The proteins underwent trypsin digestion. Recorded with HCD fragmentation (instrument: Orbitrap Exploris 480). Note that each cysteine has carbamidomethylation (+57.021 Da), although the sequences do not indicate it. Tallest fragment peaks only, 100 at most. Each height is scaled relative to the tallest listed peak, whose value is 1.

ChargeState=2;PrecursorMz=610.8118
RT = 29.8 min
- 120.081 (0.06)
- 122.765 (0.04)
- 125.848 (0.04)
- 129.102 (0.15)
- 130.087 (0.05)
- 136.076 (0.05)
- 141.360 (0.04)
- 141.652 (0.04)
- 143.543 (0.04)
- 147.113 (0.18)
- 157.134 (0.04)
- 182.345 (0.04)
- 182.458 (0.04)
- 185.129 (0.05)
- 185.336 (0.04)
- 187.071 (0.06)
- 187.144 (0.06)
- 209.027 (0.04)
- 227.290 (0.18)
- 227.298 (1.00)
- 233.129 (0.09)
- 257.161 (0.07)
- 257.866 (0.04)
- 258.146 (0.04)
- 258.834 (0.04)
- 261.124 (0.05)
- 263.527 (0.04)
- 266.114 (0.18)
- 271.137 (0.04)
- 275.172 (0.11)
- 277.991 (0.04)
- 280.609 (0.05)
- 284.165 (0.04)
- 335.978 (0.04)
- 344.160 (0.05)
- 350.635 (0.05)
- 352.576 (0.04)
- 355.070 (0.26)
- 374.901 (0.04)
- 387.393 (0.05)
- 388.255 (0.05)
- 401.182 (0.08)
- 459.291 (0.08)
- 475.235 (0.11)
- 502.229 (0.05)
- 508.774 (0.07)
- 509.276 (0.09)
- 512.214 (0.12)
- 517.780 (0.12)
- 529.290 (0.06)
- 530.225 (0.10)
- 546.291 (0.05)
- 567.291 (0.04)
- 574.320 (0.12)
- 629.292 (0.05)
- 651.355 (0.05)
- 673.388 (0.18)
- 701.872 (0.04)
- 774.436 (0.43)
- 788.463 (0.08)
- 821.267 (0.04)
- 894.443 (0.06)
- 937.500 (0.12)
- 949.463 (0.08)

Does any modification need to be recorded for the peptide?
None to report.

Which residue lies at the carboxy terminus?
Lysine, i.e. K.

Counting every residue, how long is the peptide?
Residue count: 11.

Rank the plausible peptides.
EGPYTVDAIQK 0.99

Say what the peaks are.
129.102,y1-H2O
130.087,y1-NH3
136.076,immonium Y
147.113,y1
187.071,b2
257.161,y2-H2O
258.146,y2-NH3
266.114,b3-H2O
275.172,y2
388.255,y3
459.291,y4
508.774,y9-H2O 2+
509.276,y9-H2O 2+ iso1
517.780,y9 2+
530.225,b5-H2O
546.291,y10 2+
574.320,y5
629.292,b6-H2O
673.388,y6
774.436,y7
937.500,y8

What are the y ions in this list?
y1, y2, y3, y4, y5, y6, y7, y8, y9 and y10.